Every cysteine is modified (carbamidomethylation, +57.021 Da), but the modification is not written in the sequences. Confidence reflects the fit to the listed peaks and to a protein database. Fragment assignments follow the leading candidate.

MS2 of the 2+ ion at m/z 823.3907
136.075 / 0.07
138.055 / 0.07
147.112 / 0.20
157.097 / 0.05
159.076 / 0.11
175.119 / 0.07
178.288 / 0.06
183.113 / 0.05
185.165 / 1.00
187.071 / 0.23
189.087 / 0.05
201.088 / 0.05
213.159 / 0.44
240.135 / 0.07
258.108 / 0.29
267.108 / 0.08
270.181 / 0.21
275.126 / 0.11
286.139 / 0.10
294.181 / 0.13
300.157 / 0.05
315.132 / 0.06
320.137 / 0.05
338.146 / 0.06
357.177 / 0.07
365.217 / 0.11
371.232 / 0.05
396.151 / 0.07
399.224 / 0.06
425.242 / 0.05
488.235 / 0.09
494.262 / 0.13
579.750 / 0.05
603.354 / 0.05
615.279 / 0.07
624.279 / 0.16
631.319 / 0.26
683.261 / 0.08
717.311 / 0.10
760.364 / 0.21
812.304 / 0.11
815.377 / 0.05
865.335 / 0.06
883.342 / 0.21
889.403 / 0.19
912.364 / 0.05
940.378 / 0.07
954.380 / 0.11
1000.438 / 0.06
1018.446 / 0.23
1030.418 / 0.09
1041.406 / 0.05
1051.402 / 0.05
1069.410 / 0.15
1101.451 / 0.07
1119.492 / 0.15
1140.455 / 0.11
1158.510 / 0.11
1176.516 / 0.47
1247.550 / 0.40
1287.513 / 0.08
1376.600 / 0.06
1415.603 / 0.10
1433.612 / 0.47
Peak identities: 147.11 = y1, 294.18 = y2, 365.22 = y3, 494.26 = y4, 631.32 = y5, 760.36 = y6, 889.40 = y7, 1018.45 = y8, 1119.49 = y9, 1176.52 = y10, 1247.55 = y11, 624.28 = y11++, 1376.60 = y12, 1433.61 = y13, 717.31 = y13++, 213.16 = b2, 270.18 = b3, 399.22 = b4, 1000.44 = y8-H2O, 1158.51 = y10-H2O, 579.75 = y10-H2O++, 615.28 = y11-H2O++, 1415.60 = y13-H2O, 185.17 = a2, 157.10 = int. VG, 159.08 = int. GT, 187.07 = int. GE, 201.09 = int. EA, 258.11 = int. GEA, 267.11 = int. EH, 286.14 = int. VGE, 315.13 = int. GEAG, 320.14 = int. HEA-H2O, 338.15 = int. HEA, 357.18 = int. VGEA, 396.15 = int. EEH
Ranked matches: {"LVGEAGTEEEHEAFK": 0.99}
Mods: none
Error: +2.3 ppm
Cleavages seen: 13 of 14
Source protein: Fibrinogen alpha chain (FGA, A0A6J2DLB9)
Organism: Zalophus californianus
Order not fixed by the main ion series: L1-V2

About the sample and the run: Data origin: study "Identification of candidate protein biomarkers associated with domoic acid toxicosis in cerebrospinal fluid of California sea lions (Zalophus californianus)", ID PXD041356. Taxon: Zalophus californianus. Proteomics of cerebrospinal fluid from stranded California sea lions to find candidate biomarkers of domoic acid toxicosis. Animals were grouped as acute toxicosis (n=8), chronic toxicosis (n=19) or no toxicosis (n=13), with 40 post-mortem CSF samples analysed label-free. Sample conditions: material: cerebrospinal fluid; setting: stranded animals in rehabilitation, collected post-mortem. The proteins had been digested by trypsin. These spectra were measured on Orbitrap Fusion Lumos.